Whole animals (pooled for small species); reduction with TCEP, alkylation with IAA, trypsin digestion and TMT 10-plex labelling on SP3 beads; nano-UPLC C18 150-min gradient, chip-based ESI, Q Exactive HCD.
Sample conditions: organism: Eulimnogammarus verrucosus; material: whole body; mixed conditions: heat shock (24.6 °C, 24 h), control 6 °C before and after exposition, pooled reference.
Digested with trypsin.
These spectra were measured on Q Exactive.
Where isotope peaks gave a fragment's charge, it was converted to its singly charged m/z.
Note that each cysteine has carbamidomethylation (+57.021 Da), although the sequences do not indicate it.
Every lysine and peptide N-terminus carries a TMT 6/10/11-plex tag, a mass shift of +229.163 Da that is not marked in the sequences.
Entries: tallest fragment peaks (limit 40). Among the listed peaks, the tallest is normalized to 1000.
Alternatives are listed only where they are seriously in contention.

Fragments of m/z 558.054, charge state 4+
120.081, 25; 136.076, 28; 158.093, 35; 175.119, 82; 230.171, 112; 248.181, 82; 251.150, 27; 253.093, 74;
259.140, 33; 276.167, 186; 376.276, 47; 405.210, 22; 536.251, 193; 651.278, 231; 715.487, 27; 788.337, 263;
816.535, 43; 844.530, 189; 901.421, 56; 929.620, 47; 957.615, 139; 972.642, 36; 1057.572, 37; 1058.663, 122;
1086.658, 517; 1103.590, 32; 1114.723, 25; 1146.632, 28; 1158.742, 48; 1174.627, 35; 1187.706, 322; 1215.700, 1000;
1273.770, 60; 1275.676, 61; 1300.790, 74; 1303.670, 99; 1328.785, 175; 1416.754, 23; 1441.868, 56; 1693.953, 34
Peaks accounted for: 1215.700: b6, 1086.658: b5, 1187.706: a6, 788.337: y6, 651.278: y5, 536.251: y4, 844.530: b3, 276.167: y2, 1328.785: b7, 957.615: b4, 1058.663: a5, 230.171: cleaved tag, 175.119: y1, 253.093: int HD, 1300.790: a7, 1441.868: b8, 901.421: y7, 929.620: a4, 816.535: a3, 158.093: y1-NH3, 1693.953: b10, 259.140: y2-NH3, 251.150: int LH, 715.487: b2, 405.210: y3
Proposed sequence: KQELEEILHDMETR, high
Monoisotopic mass: 2228.1877 Da | Backbone bonds with an ion: 12 of 13 | Measured neutral mass: 2228.187 Da